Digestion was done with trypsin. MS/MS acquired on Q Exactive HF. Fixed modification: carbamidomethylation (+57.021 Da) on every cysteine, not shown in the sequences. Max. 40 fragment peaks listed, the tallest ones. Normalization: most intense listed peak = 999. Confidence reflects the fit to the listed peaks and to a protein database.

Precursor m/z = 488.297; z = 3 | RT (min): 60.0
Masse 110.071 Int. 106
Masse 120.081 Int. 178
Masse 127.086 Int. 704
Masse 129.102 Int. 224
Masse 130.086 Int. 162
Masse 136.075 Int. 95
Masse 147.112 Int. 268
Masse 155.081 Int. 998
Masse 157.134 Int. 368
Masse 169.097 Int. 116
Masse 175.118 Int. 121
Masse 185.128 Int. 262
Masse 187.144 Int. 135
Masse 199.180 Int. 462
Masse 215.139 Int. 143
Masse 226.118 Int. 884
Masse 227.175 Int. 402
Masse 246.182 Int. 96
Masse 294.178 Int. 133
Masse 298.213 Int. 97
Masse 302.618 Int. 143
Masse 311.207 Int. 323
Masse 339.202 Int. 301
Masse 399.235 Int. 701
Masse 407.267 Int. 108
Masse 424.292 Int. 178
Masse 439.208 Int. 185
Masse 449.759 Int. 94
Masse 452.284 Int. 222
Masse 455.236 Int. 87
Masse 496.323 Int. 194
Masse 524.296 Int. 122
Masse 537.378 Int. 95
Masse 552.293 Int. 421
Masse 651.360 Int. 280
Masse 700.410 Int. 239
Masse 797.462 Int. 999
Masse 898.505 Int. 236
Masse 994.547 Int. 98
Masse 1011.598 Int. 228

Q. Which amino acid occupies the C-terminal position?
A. Lysine (K)

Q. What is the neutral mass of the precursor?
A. That works out to 1461.869 Da: (m/z − 1.00728) × 3.

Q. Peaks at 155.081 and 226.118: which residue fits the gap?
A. With a residue mass of 71.037, alanine (A) matches the gap of 71.037.

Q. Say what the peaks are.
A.
- 110.071: imm. H
- 120.081: imm. F
- 127.086: a2
- 129.102: y1-H2O
- 130.086: y1-NH3
- 147.112: y1
- 155.081: b2
- 157.134: internal AI-CO
- 169.097: internal PA
- 185.128: internal AI
- 187.144: internal LT-CO
- 199.180: internal II-CO
- 215.139: internal LT
- 226.118: b3
- 227.175: internal II
- 246.182: y2
- 298.213: internal AII
- 311.207: a4
- 339.202: b4
- 399.235: y7++
- 424.292: a5
- 439.208: internal PGFH
- 449.759: y8++
- 452.284: b5
- 455.236: internal GFHL
- 496.323: y4
- 552.293: internal PGFHL
- 651.360: internal PGFHLV
- 700.410: y6
- 797.462: y7
- 898.505: y8
- 1011.598: y9

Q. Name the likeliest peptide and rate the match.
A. GPAIILTPGFHLVK
Confidence: 99%

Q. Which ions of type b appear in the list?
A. b2, b3, b4 and b5.